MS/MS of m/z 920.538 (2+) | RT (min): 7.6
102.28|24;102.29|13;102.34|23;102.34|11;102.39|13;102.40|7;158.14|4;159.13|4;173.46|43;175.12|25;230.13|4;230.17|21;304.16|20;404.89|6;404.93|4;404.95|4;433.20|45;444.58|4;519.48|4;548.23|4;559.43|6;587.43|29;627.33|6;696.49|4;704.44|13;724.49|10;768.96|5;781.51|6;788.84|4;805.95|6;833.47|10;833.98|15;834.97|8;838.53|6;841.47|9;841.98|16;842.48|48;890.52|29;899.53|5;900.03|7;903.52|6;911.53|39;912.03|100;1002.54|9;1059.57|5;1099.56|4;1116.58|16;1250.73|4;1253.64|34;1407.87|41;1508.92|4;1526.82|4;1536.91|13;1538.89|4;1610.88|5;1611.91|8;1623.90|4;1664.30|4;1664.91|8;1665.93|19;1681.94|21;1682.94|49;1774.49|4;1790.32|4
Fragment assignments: 175.12: y1, 304.16: y2, 433.20: y3, 548.23: y4, 1002.54: y6, 1059.57: y7, 1116.58: y8, 1253.64: y9, 627.33: y9(2+), 587.43: b1, 724.49: b2, 781.51: b3, 838.53: b4, 1407.87: b7, 704.44: b7(2+), 1536.91: b8, 768.96: b8(2+), 1665.93: b9, 833.47: b9(2+), 1099.56: y8-17, 559.43: a1, 696.49: a2, 1508.92: a8, 911.53: precursor-18(2+), 912.03: precursor-17(2+), 230.17: whole tag, 833.98: b9(2+)+i
Best candidate: [TMT6plex]-K[TMT6plex]HGGPK[TMT6plex]DEER
Reliability: 99%
Also possible: none
Modifications: a TMT 6/10/11-plex tag on the N-terminus, a TMT 6/10/11-plex tag on K1 and a TMT 6/10/11-plex tag on K6
Theoretical neutral mass: 1839.0571 Da
Explained intensity: 55%
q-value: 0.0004
Protein: Superoxide dismutase [Cu-Zn] (SOD1, P00441)
Protein positions: 71-80
Precursor neutral mass: 1839.061 Da

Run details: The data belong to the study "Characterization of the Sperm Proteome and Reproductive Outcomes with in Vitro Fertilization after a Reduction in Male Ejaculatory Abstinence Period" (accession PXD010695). Sample organism: Homo sapiens. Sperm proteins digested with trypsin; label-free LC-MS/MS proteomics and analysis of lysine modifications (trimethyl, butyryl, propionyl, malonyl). Recorded for this sample: material: sperm from semen; clinical group: normal. Protein cleavage by trypsin. MS/MS on Orbitrap Fusion, fragmentation by HCD.